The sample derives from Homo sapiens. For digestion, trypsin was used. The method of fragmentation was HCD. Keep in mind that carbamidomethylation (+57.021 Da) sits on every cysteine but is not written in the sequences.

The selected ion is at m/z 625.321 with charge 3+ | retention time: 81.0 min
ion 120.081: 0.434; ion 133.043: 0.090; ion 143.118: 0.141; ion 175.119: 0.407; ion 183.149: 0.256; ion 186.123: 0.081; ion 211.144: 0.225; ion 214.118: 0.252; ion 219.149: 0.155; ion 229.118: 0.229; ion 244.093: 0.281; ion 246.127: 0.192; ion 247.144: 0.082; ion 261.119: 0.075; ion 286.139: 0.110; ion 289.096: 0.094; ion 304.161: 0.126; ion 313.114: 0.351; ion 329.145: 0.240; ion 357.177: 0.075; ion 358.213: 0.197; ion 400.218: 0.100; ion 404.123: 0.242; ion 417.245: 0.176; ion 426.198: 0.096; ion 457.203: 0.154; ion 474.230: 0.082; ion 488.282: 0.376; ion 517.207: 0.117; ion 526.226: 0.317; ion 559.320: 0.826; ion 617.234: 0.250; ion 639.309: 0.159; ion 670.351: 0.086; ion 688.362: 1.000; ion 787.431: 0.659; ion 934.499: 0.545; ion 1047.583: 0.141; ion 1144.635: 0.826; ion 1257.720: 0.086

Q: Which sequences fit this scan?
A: [Carbamyl]-GIDQCIPLFVEAALER
Conf.: 99%

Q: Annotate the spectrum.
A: 175.12 (y1+), 304.16 (y2+), 417.25 (y3+), 488.28 (y4+), 559.32 (y5+), 688.36 (y6+), 787.43 (y7+), 934.50 (y8+), 1047.58 (y9+), 1144.64 (y10+), 1257.72 (y11+), 214.12 (b2+), 329.15 (b3+), 457.20 (b4+), 617.23 (b5+), 400.22 (y3-NH3+), 670.35 (y6-H2O+), 186.12 (a2+), 183.15 (int. IP-CO), 211.14 (int. IP), 219.15 (int. FV-CO), 229.12 (int. ID), 244.09 (int. DQ), 247.14 (int. FV), 289.10 (int. QC), 357.18 (int. IDQ), 358.21 (int. PLF), 404.12 (int. DQC), 517.21 (int. IDQC), 120.08 (imm(F)), 133.04 (imm(C(cam)))